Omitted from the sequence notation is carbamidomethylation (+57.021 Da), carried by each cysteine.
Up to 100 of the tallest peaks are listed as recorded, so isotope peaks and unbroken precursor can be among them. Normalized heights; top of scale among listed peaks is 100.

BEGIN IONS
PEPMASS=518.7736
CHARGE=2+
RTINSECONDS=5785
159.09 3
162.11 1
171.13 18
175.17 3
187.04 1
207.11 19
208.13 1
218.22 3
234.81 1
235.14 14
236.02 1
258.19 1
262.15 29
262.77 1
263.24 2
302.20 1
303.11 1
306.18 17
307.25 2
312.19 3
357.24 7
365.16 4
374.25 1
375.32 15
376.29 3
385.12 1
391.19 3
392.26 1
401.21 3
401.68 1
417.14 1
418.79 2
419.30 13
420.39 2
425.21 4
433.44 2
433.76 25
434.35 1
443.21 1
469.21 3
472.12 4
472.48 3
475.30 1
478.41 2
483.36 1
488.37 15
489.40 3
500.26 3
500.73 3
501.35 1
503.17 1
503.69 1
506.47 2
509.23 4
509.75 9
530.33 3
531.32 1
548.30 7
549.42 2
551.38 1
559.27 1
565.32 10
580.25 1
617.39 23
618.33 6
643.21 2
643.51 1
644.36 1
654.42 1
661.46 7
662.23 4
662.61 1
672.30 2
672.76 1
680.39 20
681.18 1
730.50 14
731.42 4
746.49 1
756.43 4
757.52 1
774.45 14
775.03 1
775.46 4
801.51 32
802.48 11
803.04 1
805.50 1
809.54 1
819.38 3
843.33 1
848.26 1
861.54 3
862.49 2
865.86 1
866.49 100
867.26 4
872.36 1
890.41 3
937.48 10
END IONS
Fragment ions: 218.22 = y(2) | 365.16 = y(3) | 478.41 = y(4) | 565.32 = y(5) | 680.39 = y(6) | 866.49 = y(7) | 433.76 = y(7) 2+ | 937.48 = y(8) | 469.21 = y(8) 2+ | 171.13 = b(2) | 357.24 = b(3) | 472.12 = b(4) | 672.30 = b(6) | 819.38 = b(7) | 890.41 = b(8) | 548.30 = y(5)-NH3 | 801.51 = b(7)-H2O | 509.75 = precursor-H2O 2+ | 159.09 = imm(W) | 549.42 = y(5)-NH3 iso1 | 802.48 = b(7)-H2O iso1
Top hit: VAWDSLFAK
Chance of being right: 99%
Modifications: none | Monoisotopic mass: 1035.5389 Da | Mass error: -6.1 ppm | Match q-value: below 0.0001 | From protein: transketolase (AB1Y20_017013, A0AB34IB24) | Protein positions: 363-371 | Measured neutral mass: 1035.533 Da | Order not shown by the fragments: none

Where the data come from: Source species: Prymnesium parvum. Sample details: strain: 12B1; material: lyophilized cell pellet; extract: tryptic peptides (urea/SDS lysate). Digestion enzyme: trypsin. The instrument in this experiment was Orbitrap Fusion; ions were fragmented by CID. Low-resolution MS/MS; allow 0.5 m/z on fragment masses.